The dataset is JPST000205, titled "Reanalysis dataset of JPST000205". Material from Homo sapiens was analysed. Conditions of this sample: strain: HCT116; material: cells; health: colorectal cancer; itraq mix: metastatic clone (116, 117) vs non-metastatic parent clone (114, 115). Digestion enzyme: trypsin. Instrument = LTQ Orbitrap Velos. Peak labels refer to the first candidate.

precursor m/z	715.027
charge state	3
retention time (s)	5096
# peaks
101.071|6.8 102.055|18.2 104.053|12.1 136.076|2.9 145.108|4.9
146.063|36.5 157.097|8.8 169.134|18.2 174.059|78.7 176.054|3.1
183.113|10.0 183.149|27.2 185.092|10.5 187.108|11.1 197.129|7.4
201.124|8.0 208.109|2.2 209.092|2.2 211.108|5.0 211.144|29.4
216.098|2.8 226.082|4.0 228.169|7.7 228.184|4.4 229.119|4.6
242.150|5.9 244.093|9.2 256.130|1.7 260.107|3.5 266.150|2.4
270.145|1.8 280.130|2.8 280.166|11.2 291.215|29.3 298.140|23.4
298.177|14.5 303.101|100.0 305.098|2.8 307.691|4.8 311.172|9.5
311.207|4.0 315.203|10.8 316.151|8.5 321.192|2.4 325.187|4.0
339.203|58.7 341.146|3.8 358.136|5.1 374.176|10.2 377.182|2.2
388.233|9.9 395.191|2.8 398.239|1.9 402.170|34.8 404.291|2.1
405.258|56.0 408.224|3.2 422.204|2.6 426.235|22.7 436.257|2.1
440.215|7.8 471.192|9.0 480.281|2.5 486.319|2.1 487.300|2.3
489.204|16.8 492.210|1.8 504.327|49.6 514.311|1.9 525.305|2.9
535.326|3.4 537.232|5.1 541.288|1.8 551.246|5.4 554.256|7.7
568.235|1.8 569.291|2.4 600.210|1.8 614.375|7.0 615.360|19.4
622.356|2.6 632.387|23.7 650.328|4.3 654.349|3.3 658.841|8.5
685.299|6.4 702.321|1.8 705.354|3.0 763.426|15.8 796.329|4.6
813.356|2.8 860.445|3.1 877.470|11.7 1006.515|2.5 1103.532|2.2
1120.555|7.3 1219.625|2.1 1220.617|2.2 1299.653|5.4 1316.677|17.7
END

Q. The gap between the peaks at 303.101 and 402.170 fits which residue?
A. Spacing 99.069 -> valine (V), residue mass 99.068.

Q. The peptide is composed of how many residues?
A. It has 17 residues.

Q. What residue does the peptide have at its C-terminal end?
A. That is lysine (K).

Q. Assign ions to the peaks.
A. y1 +K(itraq4) = 291.215, y2 +N = 405.258, y3 +V = 504.327, y4 +Q = 632.387, y5 +M = 763.426, y6 +N = 877.470, y7 +E = 1006.515, y8 +N = 1120.555, y9 +V = 1219.625, y10 +P = 1316.677, y10(2+) = 658.841, b1 +(ac)-M = 174.059, b2 +E = 303.101, b3 +V = 402.170, b4 +S = 489.204, y2-17 = 388.233, y3-18 = 486.319, y3-17 = 487.300, y4-18 = 614.375, y4-17 = 615.360, y6-17 = 860.445, y8-17 = 1103.532, y10-17 = 1299.653, y10-17(2+) = 650.328, b4-18 = 471.192, a1 = 146.063, a3 = 374.176, int. SP-28 = 157.097, int. PV-28 = 169.134, int. PL-28 = 183.149, int. SP = 185.092, int. VS = 187.108, int. PV = 197.129, int. EV-28 = 201.124, int. EV-18 = 211.108, int. PL = 211.144, int. NE-28 = 216.098, int. NE-18 = 226.082, int. EV = 229.119, int. LQ = 242.150, int. NE = 244.093, int. MQ = 260.107, int. SPL-18 = 280.166, int. EVS-18 = 298.140, int. SPL = 298.177, int. PVN = 311.172, int. EVS = 316.151, int. QPV = 325.187, int. PLQ = 339.203, int. NEN = 358.136, int. SPLQ = 426.235, int. PLQP = 436.257, int. PVNE = 440.215, int. PLQPV = 535.326, int. PVNEN = 554.256, int. PVNENM = 685.299, immonium Q = 101.071, immonium E = 102.055, immonium M = 104.053, tag ion = 145.108

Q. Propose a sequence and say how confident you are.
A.
- (ac)-MEVSPLQPVNENMQVNK(itraq4) | 0.99

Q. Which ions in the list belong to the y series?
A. y1, y2, y3, y4, y5, y6, y7, y8, y9 and y10.

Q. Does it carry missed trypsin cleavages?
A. None present.